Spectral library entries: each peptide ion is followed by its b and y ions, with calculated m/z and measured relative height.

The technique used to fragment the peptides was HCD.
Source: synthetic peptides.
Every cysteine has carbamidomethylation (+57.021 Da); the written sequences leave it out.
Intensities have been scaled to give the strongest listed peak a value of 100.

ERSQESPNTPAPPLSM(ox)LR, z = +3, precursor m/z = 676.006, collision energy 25
366.707 3 y6++
407.688 1 b7++
415.234 100 y7++
464.710 4 b8++
499.279 23 y9++
501.242 2 b4+
515.233 32 b9++
522.270 1 y4+
549.802 4 y10++
563.760 4 b10++
599.278 9 b11++
630.284 4 b5+
647.805 2 b12++
655.350 3 y12++
717.316 15 b6+
732.407 10 y6+
829.460 39 y7+
900.497 5 y8+
928.412 8 b8+
997.550 22 y9+
1029.460 20 b9+
1197.549 14 b11+

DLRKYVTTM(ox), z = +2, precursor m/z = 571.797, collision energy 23
166.053 32 y1+
267.101 26 y2+
368.149 15 y3+
385.219 2 b3+
438.751 3 b7++
457.742 4 y7++
467.217 3 y4+
489.274 16 b8++
513.314 3 b4+
514.284 100 y8++
630.280 1 y5+
676.378 4 b5+
775.446 14 b6+
876.494 8 b7+
977.541 7 b8+

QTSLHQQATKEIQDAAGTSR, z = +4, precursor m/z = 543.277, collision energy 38
175.119 22 y1+
230.114 5 b2+
262.151 13 y2+
339.164 7 y7++
363.199 13 y3+
403.194 21 y8++
420.220 100 y4+
430.230 2 b4+
449.900 1 y13+++
455.909 1 b12+++
491.257 98 y5+
492.586 1 y14+++
562.294 60 y6+
567.289 7 b5+
588.304 5 y11++
674.347 5 y13++
677.321 61 y7+
683.360 2 b12++
695.347 12 b6+
805.380 32 y8+
918.464 14 y9+
995.490 5 b9+
1047.506 9 y10+
1175.601 4 y11+

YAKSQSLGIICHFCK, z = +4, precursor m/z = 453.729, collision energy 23
147.113 9 y1+
235.108 7 b2+
333.166 9 b6++
383.197 3 y9+++
389.708 2 b7++
432.696 24 y6++
489.238 9 y7++
517.749 100 y8++
526.602 29 y13+++
550.281 79 y14+++
578.293 3 b5+
591.271 8 y4+
617.807 10 y10++
665.325 22 b6+
725.352 19 y12++
751.301 14 y5+
864.385 10 y6+
1034.491 2 y8+

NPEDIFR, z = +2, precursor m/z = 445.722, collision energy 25
175.119 9 y1+
212.103 6 b2+
322.187 32 y2+
341.146 3 b3+
388.701 100 y6++
435.271 10 y3+
456.173 2 b4+
550.298 23 y4+
679.341 23 y5+
776.394 6 y6+

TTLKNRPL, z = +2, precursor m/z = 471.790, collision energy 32
203.103 27 b2+
229.155 13 y2+
314.200 17 y5++
370.742 34 y6++
385.256 10 y3+
421.266 26 y7++
444.282 3 b4+
499.299 77 y4+
627.394 100 y5+
714.426 3 b6+
740.478 82 y6+
841.525 8 y7+

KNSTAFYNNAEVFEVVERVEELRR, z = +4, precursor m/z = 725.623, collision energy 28
175.119 28 y1+
222.656 11 y3++
243.145 11 b2+
287.177 3 y4++
330.177 3 b3+
428.918 3 y10+++
431.225 6 b4+
444.304 3 y3+
463.722 6 b8++
479.283 6 y7++
502.262 14 b5+
520.743 28 b9++
520.955 22 y12+++
553.977 17 y13+++
556.262 19 b10++
573.347 3 y4+
593.339 11 y9++
596.992 19 y14+++
620.671 11 y15+++
620.783 8 b11++
642.873 22 y10++
649.330 31 b6+
658.685 8 y16+++
670.318 3 b12++
696.699 11 y17+++
707.394 42 y11++
751.054 17 y18+++
780.928 100 y12++
800.077 17 y19+++
812.394 17 b7+
823.756 11 y20+++
830.462 69 y13++
857.438 11 y21+++
886.449 36 y22+++
894.984 69 y14++
924.463 31 y23+++
926.437 11 b8+
930.502 25 y15++
987.524 17 y16++
1040.480 6 b9+
1044.545 14 y17++
1111.517 3 b10+
1126.077 11 y18++
1199.611 3 y19++
1240.559 8 b11+

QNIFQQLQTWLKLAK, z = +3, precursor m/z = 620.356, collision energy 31
147.113 22 y1+
218.150 20 y2+
243.109 30 b2+
331.234 21 y3+
356.193 17 b3+
379.750 6 y6++
430.274 12 y7++
459.329 25 y4+
494.303 10 y8++
503.261 9 b4+
550.845 19 y9++
572.413 25 y5+
614.874 32 y10++
631.320 8 b5+
678.904 37 y11++
752.438 100 y12++
758.492 32 y6+
808.980 27 y13++
856.978 1 b14++
859.540 63 y7+
866.001 10 y14++
872.462 5 b7+
987.599 42 y8+
1100.683 20 y9+
1228.741 13 y10+
1356.800 2 y11+

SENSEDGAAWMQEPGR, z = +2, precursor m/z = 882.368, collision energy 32
175.119 10 y1+
217.082 30 b2+
232.140 3 y2+
329.193 100 y3+
331.125 17 b3+
418.157 7 b4+
458.236 31 y4+
547.199 2 b5+
586.294 28 y5+
662.226 2 b6+
717.335 67 y6+
790.285 3 b8+
861.322 5 b9+
903.414 71 y7+
974.451 69 y8+
1045.488 16 y9+
1047.401 2 b10+
1102.510 50 y10+
1217.537 48 y11+
1346.579 21 y12+
1433.611 14 y13+
1547.654 4 y14+

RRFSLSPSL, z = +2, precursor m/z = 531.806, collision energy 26
132.102 44 y1+
219.134 6 y2+
313.210 10 b2+
316.187 100 y3+
330.701 10 b5++
374.217 34 b6++
403.219 21 y4+
460.278 7 b3+
466.259 55 b8++
516.303 6 y5+
660.394 9 b5+
747.426 6 b6+
750.403 8 y7+

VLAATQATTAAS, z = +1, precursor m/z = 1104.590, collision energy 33
177.087 2 y2+
213.160 58 b2+
248.124 3 y3+
284.197 100 b3+
355.234 52 b4+
456.282 38 b5+
584.340 48 b6+
655.377 59 b7+
756.425 9 b8+
857.473 5 b9+
928.510 2 b10+

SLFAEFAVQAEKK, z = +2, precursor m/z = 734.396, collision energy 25
147.113 8 y1+
201.123 25 b2+
275.208 16 y2+
348.192 31 b3+
404.250 5 y3+
419.229 15 b4+
475.287 12 y4+
525.285 6 y9++
548.271 14 b5+
560.803 20 y10++
603.346 16 y5+
634.338 100 y11++
690.880 5 y12++
695.340 7 b6+
702.414 22 y6+
766.377 12 b7+
773.452 37 y7+
865.445 6 b8+
920.520 49 y8+
993.504 4 b9+
1049.563 34 y9+
1064.541 4 b10+
1120.600 39 y10+
1193.584 4 b11+
1267.668 21 y11+

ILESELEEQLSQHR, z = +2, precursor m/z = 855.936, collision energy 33
175.119 44 y1+
227.175 75 b2+
312.178 27 y2+
356.218 22 b3+
440.236 27 y3+
443.250 14 b4+
449.230 2 y7++
527.268 75 y4+
572.293 22 b5+
634.815 7 y10++
640.353 46 y5+
678.331 27 y11++
685.377 5 b6+
742.852 25 y12++
768.411 51 y6+
799.394 29 y13++
814.419 5 b7+
897.454 76 y7+
943.462 3 b8+
1026.496 100 y8+
1071.520 5 b9+
1139.580 68 y9+
1184.604 2 b10+
1268.623 25 y10+
1355.655 56 y11+
1484.698 44 y12+
1536.754 7 b13+
1597.782 5 y13+